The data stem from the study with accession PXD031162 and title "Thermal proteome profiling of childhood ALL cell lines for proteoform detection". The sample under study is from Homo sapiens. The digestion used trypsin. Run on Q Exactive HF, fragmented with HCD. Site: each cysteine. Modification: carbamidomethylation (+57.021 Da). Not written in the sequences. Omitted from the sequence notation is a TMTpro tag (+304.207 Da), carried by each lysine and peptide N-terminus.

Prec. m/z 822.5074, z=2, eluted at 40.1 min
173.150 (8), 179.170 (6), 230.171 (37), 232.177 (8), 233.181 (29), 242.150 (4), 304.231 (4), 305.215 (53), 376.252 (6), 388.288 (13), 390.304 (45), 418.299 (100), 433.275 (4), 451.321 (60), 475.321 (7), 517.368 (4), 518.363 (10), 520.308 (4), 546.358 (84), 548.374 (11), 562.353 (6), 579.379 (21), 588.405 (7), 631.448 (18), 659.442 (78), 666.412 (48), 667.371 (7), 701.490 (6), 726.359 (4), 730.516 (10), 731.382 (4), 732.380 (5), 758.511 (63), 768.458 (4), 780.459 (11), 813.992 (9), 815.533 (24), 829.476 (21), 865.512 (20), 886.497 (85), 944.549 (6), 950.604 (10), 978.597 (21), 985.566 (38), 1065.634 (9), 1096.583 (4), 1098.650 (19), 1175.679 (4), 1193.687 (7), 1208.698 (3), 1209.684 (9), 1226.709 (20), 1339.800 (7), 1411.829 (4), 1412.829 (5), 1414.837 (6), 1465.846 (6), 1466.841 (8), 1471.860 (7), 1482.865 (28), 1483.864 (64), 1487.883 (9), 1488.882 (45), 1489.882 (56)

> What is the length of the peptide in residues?
Residues: 9.

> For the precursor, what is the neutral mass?
By the relation M = (m/z − 1.00728) × 2, M is 1643.000 Da.

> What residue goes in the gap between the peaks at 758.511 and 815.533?
Measured gap 57.022 versus residue mass 57.021: a match to glycine (G).

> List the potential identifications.
IQLVGYSQK (confidence 0.99)

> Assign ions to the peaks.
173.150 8 ?
179.170 6 ?
230.171 37 ?
232.177 8 ?
233.181 29 ?
242.150 4 internal-QL
304.231 4 ?
305.215 53 tag ion
376.252 6 ?
388.288 13 ?
390.304 45 a1
418.299 100 b1
433.275 4 ?
451.321 60 y1
475.321 7 ?
517.368 4 ?
518.363 10 a2
520.308 4 ?
546.358 84 b2
548.374 11 ?
562.353 6 y2-17
579.379 21 y2
588.405 7 ?
631.448 18 a3
659.442 78 b3
666.412 48 y3
667.371 7 ?
701.490 6 ?
726.359 4 ?
730.516 10 a4
731.382 4 ?
732.380 5 ?
758.511 63 b4
768.458 4 ?
780.459 11 ?
813.992 9 parent-17(2+)
815.533 24 b5
829.476 21 y4
865.512 20 ?
886.497 85 y5
944.549 6 ?
950.604 10 a6
978.597 21 b6
985.566 38 y6
1065.634 9 b7
1096.583 4 ?
1098.650 19 y7
1175.679 4 b8-18
1193.687 7 b8
1208.698 3 y8-18
1209.684 9 y8-17
1226.709 20 y8
1339.800 7 ?
1411.829 4 ?
1412.829 5 ?
1414.837 6 ?
1465.846 6 ?
1466.841 8 ?
1471.860 7 ?
1482.865 28 ?
1483.864 64 ?
1487.883 9 ?
1488.882 45 ?
1489.882 56 ?

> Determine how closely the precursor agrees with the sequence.
Since the calculated m/z is 822.5024, the error works out to +6.0 ppm.

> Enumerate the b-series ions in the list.
b1, b2, b3, b4, b5, b6, b7 and b8.

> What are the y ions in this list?
y1, y2, y3, y4, y5, y6, y7 and y8.

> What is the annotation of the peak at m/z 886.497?
The annotation at m/z 886.497 is y5, which stands for the last 5 residues (GYSQK), charge 1+.